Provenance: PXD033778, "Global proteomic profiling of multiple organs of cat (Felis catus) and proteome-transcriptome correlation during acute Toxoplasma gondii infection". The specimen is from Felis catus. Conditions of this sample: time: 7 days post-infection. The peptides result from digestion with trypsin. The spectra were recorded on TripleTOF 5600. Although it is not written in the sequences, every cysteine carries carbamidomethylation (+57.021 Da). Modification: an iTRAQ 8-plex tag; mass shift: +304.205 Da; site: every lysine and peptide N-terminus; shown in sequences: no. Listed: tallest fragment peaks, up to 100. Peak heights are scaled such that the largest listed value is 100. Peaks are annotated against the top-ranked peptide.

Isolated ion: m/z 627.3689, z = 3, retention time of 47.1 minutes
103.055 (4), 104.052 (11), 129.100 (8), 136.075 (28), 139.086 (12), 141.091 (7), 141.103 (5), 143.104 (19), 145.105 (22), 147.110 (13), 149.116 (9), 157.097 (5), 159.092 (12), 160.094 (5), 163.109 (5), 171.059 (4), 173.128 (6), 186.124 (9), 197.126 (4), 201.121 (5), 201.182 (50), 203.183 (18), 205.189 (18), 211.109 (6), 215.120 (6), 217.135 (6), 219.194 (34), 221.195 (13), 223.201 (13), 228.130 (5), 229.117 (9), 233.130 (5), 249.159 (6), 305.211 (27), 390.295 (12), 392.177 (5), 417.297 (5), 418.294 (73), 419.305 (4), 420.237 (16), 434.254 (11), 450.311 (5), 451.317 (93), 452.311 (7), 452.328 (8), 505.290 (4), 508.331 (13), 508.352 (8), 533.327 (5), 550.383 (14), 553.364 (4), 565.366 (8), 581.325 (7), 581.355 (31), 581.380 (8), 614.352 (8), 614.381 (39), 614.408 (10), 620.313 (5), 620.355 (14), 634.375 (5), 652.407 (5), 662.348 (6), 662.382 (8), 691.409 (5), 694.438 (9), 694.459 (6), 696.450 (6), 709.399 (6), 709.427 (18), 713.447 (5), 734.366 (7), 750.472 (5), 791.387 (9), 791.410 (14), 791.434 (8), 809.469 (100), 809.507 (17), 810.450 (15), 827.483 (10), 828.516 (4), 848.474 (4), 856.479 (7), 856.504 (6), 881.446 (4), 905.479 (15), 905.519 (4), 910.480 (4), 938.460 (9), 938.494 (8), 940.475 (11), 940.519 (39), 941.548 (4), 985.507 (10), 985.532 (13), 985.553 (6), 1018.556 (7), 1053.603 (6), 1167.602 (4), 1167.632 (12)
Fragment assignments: 809.469 is b4, 451.317 is y1, 418.294 is b1, 614.381 is y2, 940.519 is b5, 581.355 is b2, 136.075 is Y immonium, 305.211 is tag ion, 810.450 is y4-NH3, 390.295 is a1, 1167.632 is b7, 104.052 is M immonium, 827.483 is y4, 694.438 is b3, 1053.603 is b6, 392.177 is internal-YLD, 713.447 is y3, 553.364 is a2
Best hit: IYLDMLNVYK
Certainty: 0.90
Other contenders: none close
Calculated mass: 1879.0739 Da
Matched intensity: 41%
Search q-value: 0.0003
Protein: Importin N-terminal domain-containing protein (XPO1, A0ABI7VS72)
Residues: 713-722
Organism: Felis catus
Neutral mass: 1879.085 Da